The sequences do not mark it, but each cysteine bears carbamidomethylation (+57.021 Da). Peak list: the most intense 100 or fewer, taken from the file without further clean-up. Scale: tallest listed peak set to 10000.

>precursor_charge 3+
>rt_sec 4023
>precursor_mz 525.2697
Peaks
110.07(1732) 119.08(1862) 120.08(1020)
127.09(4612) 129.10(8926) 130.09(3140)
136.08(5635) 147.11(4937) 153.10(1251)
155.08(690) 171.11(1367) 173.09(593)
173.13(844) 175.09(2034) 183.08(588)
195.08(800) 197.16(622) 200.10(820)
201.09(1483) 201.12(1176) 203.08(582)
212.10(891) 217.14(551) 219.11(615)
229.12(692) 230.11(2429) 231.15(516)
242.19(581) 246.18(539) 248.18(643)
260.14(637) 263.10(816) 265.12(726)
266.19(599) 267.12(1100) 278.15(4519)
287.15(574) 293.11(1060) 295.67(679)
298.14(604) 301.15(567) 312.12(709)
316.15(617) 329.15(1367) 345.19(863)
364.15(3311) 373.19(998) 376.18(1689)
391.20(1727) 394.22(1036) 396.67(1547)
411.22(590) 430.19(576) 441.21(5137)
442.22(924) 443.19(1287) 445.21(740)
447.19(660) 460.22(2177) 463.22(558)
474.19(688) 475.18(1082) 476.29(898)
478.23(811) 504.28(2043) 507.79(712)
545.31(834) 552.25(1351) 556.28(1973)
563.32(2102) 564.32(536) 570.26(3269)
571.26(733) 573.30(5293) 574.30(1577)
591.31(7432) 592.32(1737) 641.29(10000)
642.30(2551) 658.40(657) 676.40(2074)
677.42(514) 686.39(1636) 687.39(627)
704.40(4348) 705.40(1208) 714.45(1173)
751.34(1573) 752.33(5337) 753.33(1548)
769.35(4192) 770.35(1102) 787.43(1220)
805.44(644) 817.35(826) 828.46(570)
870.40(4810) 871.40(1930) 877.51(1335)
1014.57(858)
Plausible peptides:
1. KFDLSITQAEYMK, near certain, 99%
Modified residues: none; Formula: C71H112N16O22S; Precursor mass error: +0.9 ppm; From protein: Uncharacterized protein (IGS65_000545, A0AAX1K3T2); Location: 156-168; Protein's organism: Streptococcus mutans; Residues the ladder does not order: K1-D3
Fragment assignments:
mz,ion
120.08,imm. F
129.10,y1-H2O
130.09,y1-NH3
136.08,imm. Y
147.11,y1
173.09,internal-AE-CO
173.13,internal-LS-CO
183.08,internal-AE-H2O
200.10,internal-QA
201.09,internal-AE
201.12,internal-LS
212.10,internal-TQ-H2O
229.12,internal-DL
230.11,internal-TQ
248.18,a2
260.14,y2-H2O
263.10,internal-FD
265.12,internal-EY-CO
278.15,y2
287.15,b5-H2O++
293.11,internal-EY
298.14,internal-DLS-H2O
301.15,internal-TQA
316.15,internal-DLS
329.15,internal-QAE
364.15,internal-AEY
373.19,b3-H2O
376.18,y6-H2O++
391.20,b3
394.22,b7-H2O++
430.19,internal-TQAE
441.21,y3
442.22,y3 isotope
463.22,internal-FDLS
476.29,a4
504.28,b4
552.25,y4-H2O
563.32,a5
564.32,a5 isotope
570.26,y4
571.26,y4 isotope
573.30,b5-H2O
574.30,b5-H2O isotope
591.31,b5
592.32,b5 isotope
641.29,y5
642.30,y5 isotope
676.40,a6
686.39,b6-H2O
687.39,b6-H2O isotope
704.40,b6
705.40,b6 isotope
751.34,y6-H2O
752.33,y6-NH3
753.33,y6-NH3 isotope
769.35,y6
787.43,b7-H2O
805.44,b7
870.40,y7
871.40,y7 isotope

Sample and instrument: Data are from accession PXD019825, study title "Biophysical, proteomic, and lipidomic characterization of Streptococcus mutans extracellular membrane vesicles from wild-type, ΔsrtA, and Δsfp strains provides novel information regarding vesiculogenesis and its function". The biological material was derived from Streptococcus mutans serotype C. Recorded for this sample: material: cytoplasmic membrane; medium: Terleckyj defined medium; genotype: wild type. Proteolytic enzyme: trypsin. Acquired on Q Exactive HF.